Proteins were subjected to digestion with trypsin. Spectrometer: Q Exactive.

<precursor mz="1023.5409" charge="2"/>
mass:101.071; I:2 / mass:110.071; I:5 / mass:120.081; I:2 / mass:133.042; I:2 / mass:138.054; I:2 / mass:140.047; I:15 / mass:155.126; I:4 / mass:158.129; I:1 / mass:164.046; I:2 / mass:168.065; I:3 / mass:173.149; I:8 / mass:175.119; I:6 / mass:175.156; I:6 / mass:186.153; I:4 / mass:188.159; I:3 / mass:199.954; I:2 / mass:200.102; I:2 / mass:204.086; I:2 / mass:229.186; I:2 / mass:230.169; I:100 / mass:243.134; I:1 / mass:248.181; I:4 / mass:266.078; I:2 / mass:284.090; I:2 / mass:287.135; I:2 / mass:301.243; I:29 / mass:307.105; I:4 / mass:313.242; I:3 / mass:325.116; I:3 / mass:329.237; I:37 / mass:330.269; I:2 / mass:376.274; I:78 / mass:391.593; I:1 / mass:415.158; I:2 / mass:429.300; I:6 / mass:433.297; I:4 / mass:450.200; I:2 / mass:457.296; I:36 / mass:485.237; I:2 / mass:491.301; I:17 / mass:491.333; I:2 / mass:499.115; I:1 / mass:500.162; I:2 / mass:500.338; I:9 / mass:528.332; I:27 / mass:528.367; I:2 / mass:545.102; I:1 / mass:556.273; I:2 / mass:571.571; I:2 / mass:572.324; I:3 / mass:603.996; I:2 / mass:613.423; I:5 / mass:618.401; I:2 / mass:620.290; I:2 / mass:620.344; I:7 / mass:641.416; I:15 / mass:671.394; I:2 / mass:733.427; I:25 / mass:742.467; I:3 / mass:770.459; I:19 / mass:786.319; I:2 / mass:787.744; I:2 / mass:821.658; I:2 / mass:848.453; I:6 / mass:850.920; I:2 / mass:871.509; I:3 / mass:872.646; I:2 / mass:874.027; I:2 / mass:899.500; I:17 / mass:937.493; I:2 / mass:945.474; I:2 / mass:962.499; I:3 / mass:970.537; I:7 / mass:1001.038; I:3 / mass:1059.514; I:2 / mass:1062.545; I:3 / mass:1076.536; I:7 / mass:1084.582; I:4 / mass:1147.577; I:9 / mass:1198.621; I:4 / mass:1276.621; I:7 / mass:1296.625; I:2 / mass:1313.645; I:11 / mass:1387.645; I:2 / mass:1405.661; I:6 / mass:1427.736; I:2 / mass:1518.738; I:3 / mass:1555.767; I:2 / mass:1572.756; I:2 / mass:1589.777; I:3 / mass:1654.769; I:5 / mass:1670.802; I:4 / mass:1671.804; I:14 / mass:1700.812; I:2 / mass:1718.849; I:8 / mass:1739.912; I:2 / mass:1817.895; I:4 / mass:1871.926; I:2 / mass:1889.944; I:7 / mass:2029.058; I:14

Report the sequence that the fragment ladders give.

Taking the precursor at m/z 1023.5409 with its charge of 2+, we get a neutral mass of 2045.067 Da.

The y-ion series, read from the C-terminus, with a start of 19.018 (water plus a proton):
y1 376.274: +357.256 = K(+229.16)
y2 491.301: +115.027 = a mass that would fit D
y3 620.344: +129.043 = E
y4 733.427: +113.083 = L/I
y5 848.453: +115.026 = D
y6 962.499: +114.046 = N
y7 1076.536: +114.037 = N
y8 1147.577: +71.041 = A
y9 1276.621: +129.044 = E
y10 1405.661: +129.040 = E
y11 1518.738: +113.077 = L/I
y12 1589.777: +71.039 = A
Final y -> MH+: 456.30 = a gap that may be A + R, or L/I + N, or Q + V, after taking off the terminal +229.16 (this step gives no order)

We read the b series from the N-terminus, starting from a proton (1.007):
b1 329.237: +328.230 = V with the terminal +229.16
b2 457.296: +128.059 = Q
b3 528.332: +71.036 = A
b4 641.416: +113.084 = L/I
b5 770.459: +129.043 = E
b6 899.500: +129.041 = E
b7 970.537: +71.037 = A
b8 1084.582: +114.045 = N
b9 1198.621: +114.039 = N
b10 1313.645: +115.024 = D
b12 1555.767: +242.122 = a gap that may be E + L/I (this step gives no order)
b13 1670.802: +115.035 = a mass that would fit D
Step from the last b ion to MH+ less water: 357.26 = K(+229.16)

Putting the steps together: (+229.16)-VQALEEANNDLE[gap 115.035]K(+229.16). This is not a full sequence. Each L may be isoleucine.

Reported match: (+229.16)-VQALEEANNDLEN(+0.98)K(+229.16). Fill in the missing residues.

Gap 115.035 -> N(+0.98) (115.027)
The peptide's calculated mass is 2045.068 Da.

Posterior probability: 99%
Peak assignments:
mz,ion
101.071,immonium Q
200.102,int QA
230.169,tag ion
243.134,int LE
301.243,a_1
329.237,b_1
376.274,y_1
415.158,int ANND
429.300,a_2
457.296,b_2
491.301,y_2
500.338,a_3
528.332,b_3
613.423,a_4
620.344,y_3
641.416,b_4
733.427,y_4
742.467,a_5
770.459,b_5
848.453,y_5
871.509,a_6
899.500,b_6
945.474,y_6-17
962.499,y_6
970.537,b_7
1059.514,y_7-17
1076.536,y_7
1084.582,b_8
1147.577,y_8
1198.621,b_9
1276.621,y_9
1296.625,b_10-17
1313.645,b_10
1387.645,y_10-18
1405.661,y_10
1518.738,y_11
1555.767,b_12
1572.756,y_12-17
1589.777,y_12
1670.802,b_13
1700.812,y_13-17